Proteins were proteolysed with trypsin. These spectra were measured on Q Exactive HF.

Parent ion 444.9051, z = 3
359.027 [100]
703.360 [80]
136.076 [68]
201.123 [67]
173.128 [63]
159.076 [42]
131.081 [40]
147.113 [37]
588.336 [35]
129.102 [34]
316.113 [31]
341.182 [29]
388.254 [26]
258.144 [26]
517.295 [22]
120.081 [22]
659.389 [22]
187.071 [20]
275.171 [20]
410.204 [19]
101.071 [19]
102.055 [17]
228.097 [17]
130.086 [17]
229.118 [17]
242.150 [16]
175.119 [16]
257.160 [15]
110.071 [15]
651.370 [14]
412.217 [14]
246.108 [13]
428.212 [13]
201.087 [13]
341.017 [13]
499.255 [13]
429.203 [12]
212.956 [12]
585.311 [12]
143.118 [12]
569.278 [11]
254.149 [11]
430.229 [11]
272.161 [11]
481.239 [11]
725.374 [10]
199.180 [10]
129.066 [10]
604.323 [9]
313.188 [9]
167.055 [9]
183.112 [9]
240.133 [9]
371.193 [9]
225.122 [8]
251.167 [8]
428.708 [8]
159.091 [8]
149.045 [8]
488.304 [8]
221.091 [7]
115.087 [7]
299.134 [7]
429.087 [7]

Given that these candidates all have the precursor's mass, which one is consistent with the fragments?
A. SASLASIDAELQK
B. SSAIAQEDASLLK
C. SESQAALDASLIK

Best fit: A
Matching b and y ions: 9 for A, 3 for B and 1 for C.

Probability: 99%
Fragment ions: 703.360 -> y6, 159.076 -> b2, 131.081 -> a2, 147.113 -> y1, 588.336 -> y5, 129.102 -> y1-H2O, 316.113 -> DAE internal, 341.182 -> b4-H2O, 388.254 -> y3, 258.144 -> y2-NH3, 517.295 -> y4, 275.171 -> y2, 101.071 -> Imm-Q, 102.055 -> Imm-E, 228.097 -> b3-H2O, 130.086 -> y1-NH3, 257.160 -> y2-H2O, 412.217 -> b5-H2O, 246.108 -> b3, 499.255 -> b6-H2O, 254.149 -> ASL-H2O internal, 430.229 -> b5, 272.161 -> ASL internal, 371.193 -> ELQ internal